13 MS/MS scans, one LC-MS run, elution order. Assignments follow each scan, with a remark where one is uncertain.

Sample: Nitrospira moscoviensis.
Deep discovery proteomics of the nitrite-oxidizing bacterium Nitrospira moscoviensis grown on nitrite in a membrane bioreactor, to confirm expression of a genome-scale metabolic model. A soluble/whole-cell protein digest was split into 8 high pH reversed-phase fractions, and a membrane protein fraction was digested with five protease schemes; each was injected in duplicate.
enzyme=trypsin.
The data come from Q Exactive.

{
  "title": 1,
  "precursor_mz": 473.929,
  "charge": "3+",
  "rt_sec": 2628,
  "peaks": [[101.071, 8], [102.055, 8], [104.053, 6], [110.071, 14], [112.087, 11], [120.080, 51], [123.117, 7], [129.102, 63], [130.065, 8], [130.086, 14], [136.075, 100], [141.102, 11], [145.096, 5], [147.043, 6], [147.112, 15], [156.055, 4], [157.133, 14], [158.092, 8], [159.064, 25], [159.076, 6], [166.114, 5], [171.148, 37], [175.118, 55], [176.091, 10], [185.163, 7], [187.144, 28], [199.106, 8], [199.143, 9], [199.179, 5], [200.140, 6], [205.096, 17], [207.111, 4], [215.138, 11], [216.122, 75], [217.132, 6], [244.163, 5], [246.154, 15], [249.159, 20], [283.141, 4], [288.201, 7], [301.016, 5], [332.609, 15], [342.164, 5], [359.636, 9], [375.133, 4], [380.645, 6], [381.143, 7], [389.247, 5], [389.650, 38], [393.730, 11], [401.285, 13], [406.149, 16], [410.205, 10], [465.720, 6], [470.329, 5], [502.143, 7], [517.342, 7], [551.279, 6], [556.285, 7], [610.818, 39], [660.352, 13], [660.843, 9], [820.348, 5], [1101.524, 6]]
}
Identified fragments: imm Y at 136.075; y1 at 175.118; y10^2+ at 610.818; a2 at 171.148; y11^2+ at 660.352; y3 at 401.285; y6^2+ at 393.730; imm R-NH3 at 112.087; b2 at 199.143; y1-NH3 at 158.092; y2 at 288.201
Top candidate: VVGVYDRNDLIR with an M+1 precursor
Estimated probability: 99%

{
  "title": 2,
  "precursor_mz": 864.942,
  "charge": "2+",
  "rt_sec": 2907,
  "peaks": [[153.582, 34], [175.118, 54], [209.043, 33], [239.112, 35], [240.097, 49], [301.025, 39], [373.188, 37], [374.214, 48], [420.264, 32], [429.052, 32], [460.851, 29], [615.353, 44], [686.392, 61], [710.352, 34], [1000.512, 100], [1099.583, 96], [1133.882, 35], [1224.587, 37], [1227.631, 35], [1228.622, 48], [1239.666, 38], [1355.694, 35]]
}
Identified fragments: y10 at 1000.512; y11 at 1099.583; y7 at 686.392; y1 at 175.118; y3 at 374.214; y6 at 615.353; b3 at 373.188; y12 at 1227.631; y13 at 1355.694; b6-H2O at 710.352
Top candidate: LMQQQVNAEAGAIAQR with an M+1 precursor
Estimated probability: 99%

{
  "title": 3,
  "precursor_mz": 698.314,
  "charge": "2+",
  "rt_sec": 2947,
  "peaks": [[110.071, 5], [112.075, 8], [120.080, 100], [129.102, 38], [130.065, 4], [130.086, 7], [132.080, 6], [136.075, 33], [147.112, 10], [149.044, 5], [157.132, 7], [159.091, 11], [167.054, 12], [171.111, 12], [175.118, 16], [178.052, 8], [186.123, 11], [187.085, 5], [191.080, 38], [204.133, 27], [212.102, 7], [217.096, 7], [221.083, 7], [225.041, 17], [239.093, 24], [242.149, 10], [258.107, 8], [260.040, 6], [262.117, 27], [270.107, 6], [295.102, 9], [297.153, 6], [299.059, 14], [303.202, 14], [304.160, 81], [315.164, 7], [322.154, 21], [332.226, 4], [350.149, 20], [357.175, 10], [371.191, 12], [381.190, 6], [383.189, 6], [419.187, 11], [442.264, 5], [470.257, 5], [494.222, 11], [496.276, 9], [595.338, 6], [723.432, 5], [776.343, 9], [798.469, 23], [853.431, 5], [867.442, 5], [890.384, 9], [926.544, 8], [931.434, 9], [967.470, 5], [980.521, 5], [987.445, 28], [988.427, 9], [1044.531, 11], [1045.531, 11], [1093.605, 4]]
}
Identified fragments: imm F at 120.080; y2 at 304.160; y10 at 987.445; b3 at 262.117; y1 at 175.118; y3 at 419.187; y10^2+ at 494.222; y8 at 776.343; y9 at 890.384
Top candidate: GGFFPNGGGSVN(+0.98)ER
Estimated probability: 99%

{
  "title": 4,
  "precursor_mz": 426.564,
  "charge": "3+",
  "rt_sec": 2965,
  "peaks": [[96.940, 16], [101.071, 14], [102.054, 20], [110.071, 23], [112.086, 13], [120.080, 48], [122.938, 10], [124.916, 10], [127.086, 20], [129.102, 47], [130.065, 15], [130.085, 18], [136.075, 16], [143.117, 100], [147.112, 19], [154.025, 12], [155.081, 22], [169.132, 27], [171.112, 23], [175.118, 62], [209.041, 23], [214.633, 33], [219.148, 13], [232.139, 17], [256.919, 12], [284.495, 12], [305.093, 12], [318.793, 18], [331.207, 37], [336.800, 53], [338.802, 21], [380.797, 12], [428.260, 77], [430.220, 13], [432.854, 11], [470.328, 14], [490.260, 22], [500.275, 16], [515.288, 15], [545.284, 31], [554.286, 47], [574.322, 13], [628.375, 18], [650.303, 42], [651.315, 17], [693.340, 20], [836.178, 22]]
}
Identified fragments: a2 at 143.117; y4 at 428.260; y1 at 175.118; y10^2+ at 554.286; b6 at 650.303; y3 at 331.207; y4^2+ at 214.633; y10-H2O^2+ at 545.284; b2 at 171.112; y9^2+ at 490.260; y6 at 628.375; y2 at 232.139; y5 at 515.288; imm Q at 101.071; imm R-NH3 at 112.086
Top candidate: AVQTLDISPVGR with a sodium ion in place of a proton (+21.982 Da) (unlocalised)
Estimated probability: 90%

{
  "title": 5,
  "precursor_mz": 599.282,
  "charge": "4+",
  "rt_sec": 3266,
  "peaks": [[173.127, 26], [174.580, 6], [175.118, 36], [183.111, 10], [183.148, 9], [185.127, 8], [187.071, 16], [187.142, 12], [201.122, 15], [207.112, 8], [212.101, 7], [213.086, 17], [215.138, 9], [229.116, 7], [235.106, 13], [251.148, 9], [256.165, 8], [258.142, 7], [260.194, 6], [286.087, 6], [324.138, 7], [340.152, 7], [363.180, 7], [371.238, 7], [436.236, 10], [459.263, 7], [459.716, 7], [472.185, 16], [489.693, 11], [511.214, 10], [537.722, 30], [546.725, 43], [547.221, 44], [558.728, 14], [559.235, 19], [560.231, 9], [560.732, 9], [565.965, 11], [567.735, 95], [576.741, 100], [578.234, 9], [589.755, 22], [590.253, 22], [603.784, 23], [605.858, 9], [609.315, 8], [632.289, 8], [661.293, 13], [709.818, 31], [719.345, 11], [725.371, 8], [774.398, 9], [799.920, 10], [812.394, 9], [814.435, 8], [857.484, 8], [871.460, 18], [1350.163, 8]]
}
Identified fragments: y1 at 175.118; y13^2+ at 709.818; y11^2+ at 603.784; y12^2+ at 661.293; y7 at 812.394; y6 at 725.371; y4 at 459.263; b3 at 258.142; y6^2+ at 363.180
Top candidate: TGVSLLGMTDPDAADHSHEANVR with an M+1 precursor
Estimated probability: 90%

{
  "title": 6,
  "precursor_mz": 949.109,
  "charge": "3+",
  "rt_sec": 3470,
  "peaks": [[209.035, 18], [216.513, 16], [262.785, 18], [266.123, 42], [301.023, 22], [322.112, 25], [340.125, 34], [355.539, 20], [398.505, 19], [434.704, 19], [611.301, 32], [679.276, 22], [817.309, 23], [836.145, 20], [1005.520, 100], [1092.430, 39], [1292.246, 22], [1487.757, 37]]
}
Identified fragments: y9 at 1005.520; HQ internal at 266.123; b9 at 1092.430; y15 at 1487.757; b3 at 340.125; y5 at 611.301; b3-H2O at 322.112; b7 at 817.309; b11^2+ at 679.276
Top candidate: DSHQGYEFQHQPVGSAAPPTVTFSEK with an M+1 precursor
Estimated probability: 60%

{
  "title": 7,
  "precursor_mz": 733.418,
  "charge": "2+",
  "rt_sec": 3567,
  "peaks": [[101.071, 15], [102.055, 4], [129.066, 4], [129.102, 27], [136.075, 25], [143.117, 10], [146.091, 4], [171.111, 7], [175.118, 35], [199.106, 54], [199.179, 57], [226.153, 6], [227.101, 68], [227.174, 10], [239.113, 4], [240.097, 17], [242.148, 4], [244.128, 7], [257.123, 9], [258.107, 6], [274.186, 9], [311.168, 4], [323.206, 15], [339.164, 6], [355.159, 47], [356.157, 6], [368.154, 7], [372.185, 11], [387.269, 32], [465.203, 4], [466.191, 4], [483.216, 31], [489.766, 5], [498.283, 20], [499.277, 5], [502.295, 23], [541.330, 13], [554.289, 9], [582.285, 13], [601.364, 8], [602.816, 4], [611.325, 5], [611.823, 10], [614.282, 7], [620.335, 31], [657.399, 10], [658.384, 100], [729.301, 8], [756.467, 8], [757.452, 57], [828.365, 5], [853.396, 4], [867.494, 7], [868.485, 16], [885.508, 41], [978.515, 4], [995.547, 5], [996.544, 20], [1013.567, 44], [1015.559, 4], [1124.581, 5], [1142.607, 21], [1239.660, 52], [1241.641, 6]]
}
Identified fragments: y6 at 658.384; PE internal at 227.101; a2 at 199.179; y7 at 757.452; PE-CO internal at 199.106; y11 at 1239.660; PEQ internal at 355.159; y9 at 1013.567; y8 at 885.508; y1 at 175.118; y3 at 387.269; PEQQ internal at 483.216; y11^2+ at 620.335; y4 at 502.295; y10 at 1142.607; y9-NH3 at 996.544; EQ-H2O internal at 240.097; y8-NH3 at 868.485; imm Q at 101.071; PEQQV internal at 582.285; y11-NH3^2+ at 611.823; b2 at 227.174; QQ internal at 257.123; y2 at 274.186; y5 at 601.364; EQ internal at 258.107; y11-H2O^2+ at 611.325; imm E at 102.055
Top candidate: LIPEQQVGVN(+0.98)IVR
Estimated probability: 99%

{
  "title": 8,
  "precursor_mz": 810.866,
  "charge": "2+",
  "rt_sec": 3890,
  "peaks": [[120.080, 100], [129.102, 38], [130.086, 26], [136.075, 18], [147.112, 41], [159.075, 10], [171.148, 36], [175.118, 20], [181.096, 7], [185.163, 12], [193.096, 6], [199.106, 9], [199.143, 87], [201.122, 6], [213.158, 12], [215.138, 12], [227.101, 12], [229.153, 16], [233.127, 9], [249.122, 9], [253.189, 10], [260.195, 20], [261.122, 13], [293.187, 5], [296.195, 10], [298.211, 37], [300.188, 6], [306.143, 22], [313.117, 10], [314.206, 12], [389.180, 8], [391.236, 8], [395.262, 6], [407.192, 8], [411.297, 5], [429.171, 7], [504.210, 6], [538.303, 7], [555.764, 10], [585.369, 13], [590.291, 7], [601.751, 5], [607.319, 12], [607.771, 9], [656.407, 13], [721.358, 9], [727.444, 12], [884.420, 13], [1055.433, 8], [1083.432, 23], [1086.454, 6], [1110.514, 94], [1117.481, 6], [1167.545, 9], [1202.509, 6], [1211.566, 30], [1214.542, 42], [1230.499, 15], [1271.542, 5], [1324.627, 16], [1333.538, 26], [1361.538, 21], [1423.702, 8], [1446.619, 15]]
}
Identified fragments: imm F at 120.080; y10 at 1214.542; y1 at 147.112; y1-H2O at 129.102; y1-NH3 at 130.086; a12 at 1333.538; b10 at 1083.432; b3 at 306.143; b12 at 1361.538; y2 at 260.195; b11 at 1230.499; b2 at 159.075; y10^2+ at 607.771; a10 at 1055.433; y3 at 391.236; b4 at 407.192; b4-H2O at 389.180; y4 at 538.303; a11 at 1202.509; y9 at 1117.481
Top candidate: TGFTPGQENEFMIK + a sodium ion in place of a proton (+21.982 Da) (site open)
Estimated probability: 90%

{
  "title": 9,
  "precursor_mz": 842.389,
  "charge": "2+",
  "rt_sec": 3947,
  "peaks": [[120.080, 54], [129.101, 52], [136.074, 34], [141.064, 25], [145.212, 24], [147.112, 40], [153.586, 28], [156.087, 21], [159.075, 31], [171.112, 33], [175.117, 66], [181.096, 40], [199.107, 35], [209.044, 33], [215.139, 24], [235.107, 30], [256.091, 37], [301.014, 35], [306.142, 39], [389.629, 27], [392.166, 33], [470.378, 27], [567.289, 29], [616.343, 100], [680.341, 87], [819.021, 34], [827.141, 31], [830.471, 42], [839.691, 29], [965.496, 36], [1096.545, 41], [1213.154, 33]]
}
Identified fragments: y6-CH4SO at 616.343; y6 at 680.341; imm F at 120.080; y1-H2O at 129.101; y8-CH4SO at 830.471; y10 at 1096.545; y1 at 147.112; b3-H2O at 256.091; b2 at 159.075; b2-H2O at 141.064
Top candidate: GTDDPTMATLPFM(+15.99)AAK with an M+1 precursor
Estimated probability: 85%

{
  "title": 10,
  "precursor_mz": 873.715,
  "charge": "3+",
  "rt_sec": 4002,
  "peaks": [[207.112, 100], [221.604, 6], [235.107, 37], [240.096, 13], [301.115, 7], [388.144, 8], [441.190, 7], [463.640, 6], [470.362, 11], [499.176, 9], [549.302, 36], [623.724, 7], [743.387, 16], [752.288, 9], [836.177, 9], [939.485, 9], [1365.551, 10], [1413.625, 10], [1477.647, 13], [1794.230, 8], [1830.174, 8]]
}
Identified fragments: a2 at 207.112; b2 at 235.107; y5 at 549.302; y7 at 743.387; y13 at 1477.647; QSDG internal at 388.144; DGQ internal at 301.115
Top candidate: SFEQSDGQYVLTM(+15.99)EEDGHPFGTK with an M+1 precursor
Estimated probability: 60%

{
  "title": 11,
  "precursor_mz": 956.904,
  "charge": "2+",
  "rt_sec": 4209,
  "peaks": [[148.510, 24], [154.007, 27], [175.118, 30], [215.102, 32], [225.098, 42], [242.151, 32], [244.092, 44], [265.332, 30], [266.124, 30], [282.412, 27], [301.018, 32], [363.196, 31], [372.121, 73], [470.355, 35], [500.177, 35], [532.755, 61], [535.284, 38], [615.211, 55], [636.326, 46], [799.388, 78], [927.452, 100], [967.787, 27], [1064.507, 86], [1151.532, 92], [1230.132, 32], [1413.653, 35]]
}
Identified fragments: y8 at 927.452; y10 at 1151.532; y9 at 1064.507; y7 at 799.388; b3 at 372.121; y9^2+ at 532.755; b5 at 615.211; y6 at 636.326; QD internal at 244.092; SH internal at 225.098; y5 at 535.284; b4 at 500.177; y3 at 363.196; HQ internal at 266.124; y1 at 175.118
Top candidate: C(+39.99)DLQDFSHQYTATTSR
Estimated probability: 70%

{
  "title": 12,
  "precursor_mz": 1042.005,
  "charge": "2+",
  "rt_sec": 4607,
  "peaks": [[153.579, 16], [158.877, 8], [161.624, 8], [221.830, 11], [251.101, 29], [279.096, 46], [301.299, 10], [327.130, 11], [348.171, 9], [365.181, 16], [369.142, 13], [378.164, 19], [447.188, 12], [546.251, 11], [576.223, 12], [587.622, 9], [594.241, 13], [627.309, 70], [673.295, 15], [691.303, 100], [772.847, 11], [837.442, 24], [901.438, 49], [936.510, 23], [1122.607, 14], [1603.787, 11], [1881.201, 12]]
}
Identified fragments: y6 at 691.303; y6-CH4SO at 627.309; y8 at 901.438; b2 at 279.096; a2 at 251.101; y8-CH4SO at 837.442; y9-CH4SO at 936.510; b3 at 378.164; y3 at 365.181; y6-H2O at 673.295; y11-CH4SO at 1122.607; b5 at 594.241; b4-H2O at 447.188; b5-H2O at 576.223; PND internal at 327.130
Top candidate: DYVSESTISVVPIPNDAM(+15.99)K with an M+2 precursor
Estimated probability: 90%

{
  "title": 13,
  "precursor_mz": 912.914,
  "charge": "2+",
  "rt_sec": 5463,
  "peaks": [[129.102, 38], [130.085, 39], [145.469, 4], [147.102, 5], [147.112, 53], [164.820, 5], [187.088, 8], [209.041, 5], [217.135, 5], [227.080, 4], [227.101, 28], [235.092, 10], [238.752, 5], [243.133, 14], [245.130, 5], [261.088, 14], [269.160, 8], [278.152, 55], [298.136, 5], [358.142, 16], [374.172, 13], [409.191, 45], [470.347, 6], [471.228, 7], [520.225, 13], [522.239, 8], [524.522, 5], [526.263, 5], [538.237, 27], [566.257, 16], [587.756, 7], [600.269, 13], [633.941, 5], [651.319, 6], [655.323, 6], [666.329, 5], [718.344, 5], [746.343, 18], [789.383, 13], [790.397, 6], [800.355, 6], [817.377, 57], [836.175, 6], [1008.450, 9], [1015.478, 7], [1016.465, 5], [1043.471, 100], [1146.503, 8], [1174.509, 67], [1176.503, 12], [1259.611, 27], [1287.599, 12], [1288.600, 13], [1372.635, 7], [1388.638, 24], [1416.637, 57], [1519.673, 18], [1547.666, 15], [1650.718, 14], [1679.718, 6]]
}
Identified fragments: b9 at 1043.471; b10 at 1174.509; b12 at 1416.637; y2 at 278.152; y1 at 147.112; y3 at 409.191; y1-NH3 at 130.085; y1-H2O at 129.102; y4 at 538.237; a12 at 1388.638; a13 at 1519.673; b13 at 1547.666; IE internal at 243.133; EM internal at 261.088; EMI internal at 374.172; y4-H2O at 520.225; b11 iso1 at 1288.600; b11 at 1287.599; b9^2+ at 522.239; b10^2+ at 587.756; a9 at 1015.478; y5 at 651.319; MI-CO internal at 217.135; MI internal at 245.130
Top candidate: LREQ(-17.03)GYAP(+15.99)EMIEMMK
Estimated probability: 30%
Could also be: LREQ(-17.03)GYAPEM(+15.99)IEMMK (5%)